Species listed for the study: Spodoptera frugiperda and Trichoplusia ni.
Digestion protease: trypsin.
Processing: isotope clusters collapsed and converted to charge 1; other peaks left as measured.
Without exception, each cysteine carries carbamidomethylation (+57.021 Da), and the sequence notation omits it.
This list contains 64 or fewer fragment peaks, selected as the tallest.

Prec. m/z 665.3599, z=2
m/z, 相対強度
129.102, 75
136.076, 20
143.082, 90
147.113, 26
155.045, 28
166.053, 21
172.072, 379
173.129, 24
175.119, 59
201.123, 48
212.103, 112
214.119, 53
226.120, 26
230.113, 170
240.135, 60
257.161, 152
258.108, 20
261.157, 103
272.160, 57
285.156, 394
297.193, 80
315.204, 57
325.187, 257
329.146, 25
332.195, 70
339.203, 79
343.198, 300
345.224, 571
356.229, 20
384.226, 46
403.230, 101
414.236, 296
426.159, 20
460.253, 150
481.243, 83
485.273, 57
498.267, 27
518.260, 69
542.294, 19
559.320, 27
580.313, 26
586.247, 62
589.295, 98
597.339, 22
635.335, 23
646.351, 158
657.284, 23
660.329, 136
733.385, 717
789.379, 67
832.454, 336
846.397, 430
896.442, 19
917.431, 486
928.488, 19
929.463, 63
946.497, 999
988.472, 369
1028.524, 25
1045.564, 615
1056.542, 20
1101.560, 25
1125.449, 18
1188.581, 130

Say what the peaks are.
y1 +R	175.119
y3 +GI	345.224
y4 +N(deam)	460.253
y5 +V	559.320
y6 +S	646.351
y7 +S	733.385
y8 +V	832.454
y9 +N	946.497
y10 +V	1045.564
b2 +GN	172.072
b3 +I	285.156
b4 +V	384.226
b5 +N	498.267
b6 +V	597.339
y5-NH3	542.294
y9-H2O	928.488
y9-NH3	929.463
b2-NH3	155.045
b5-NH3	481.243
b6-NH3	580.313
a3	257.161
a4	356.229
internal-VN	214.119

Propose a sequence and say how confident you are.
GNIVNVSSVN(deam)GIR
Match confidence: 0.99
Alternative assignments: n/a

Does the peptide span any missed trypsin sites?
There are none.

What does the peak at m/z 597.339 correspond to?
The ion observed at m/z 597.339 is b6. It represents the first 6 residues (GNIVNV), charge 1+.

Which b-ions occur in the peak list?
b2, b3, b4, b5 and b6.